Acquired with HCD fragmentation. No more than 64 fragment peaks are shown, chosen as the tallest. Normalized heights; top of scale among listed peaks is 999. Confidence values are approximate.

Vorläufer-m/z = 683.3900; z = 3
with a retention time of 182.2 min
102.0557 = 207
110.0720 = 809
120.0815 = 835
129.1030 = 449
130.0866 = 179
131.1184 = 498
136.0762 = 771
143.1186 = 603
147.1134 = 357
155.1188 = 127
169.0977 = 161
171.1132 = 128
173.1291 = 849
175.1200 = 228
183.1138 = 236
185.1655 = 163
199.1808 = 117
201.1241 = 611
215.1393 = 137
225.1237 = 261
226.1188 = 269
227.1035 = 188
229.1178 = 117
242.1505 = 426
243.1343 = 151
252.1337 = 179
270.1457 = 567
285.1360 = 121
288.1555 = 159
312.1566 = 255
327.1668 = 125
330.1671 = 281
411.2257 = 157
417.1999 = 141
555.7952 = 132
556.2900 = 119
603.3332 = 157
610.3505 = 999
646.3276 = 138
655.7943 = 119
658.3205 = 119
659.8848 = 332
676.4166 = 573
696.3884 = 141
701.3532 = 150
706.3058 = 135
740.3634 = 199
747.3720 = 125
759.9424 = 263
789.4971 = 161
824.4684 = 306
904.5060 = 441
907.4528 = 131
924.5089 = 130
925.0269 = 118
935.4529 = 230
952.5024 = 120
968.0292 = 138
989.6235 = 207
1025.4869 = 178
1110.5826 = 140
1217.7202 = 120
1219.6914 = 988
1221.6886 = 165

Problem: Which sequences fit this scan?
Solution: ISSIQ[Deamidated]SIVPALEIANAHRK
Probability: 0.99
Other possibilities: none close

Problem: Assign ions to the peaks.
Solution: 102.0557 [Imm-E] | 110.0720 [Imm-H] | 129.1030 [y1-H2O] | 130.0866 [y1-NH3] | 147.1134 [y1] | 173.1291 [a2] | 183.1138 [b2-H2O] | 201.1241 [b2] | 270.1457 [b3-H2O] | 288.1555 [b3] | 312.1566 [SIQ[Deamidated]-H2O internal] | 330.1671 [SIQ[Deamidated] internal] | 411.2257 [PALE internal] | 417.1999 [SSIQ[Deamidated] internal] | 610.3505 [y11++] | 659.8848 [y12++] | 696.3884 [y6] | 759.9424 [y14++] | 824.4684 [y15++] | 968.0292 [y18++] | 1219.6914 [y11] | 1221.6886 [b12-H2O]

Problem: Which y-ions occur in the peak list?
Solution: y1, y6, y11, y12, y14, y15 and y18.

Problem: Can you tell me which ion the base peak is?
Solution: That peak, m/z 610.3505, is y11++: the last 11 residues (PALEIANAHRK), charge 2+.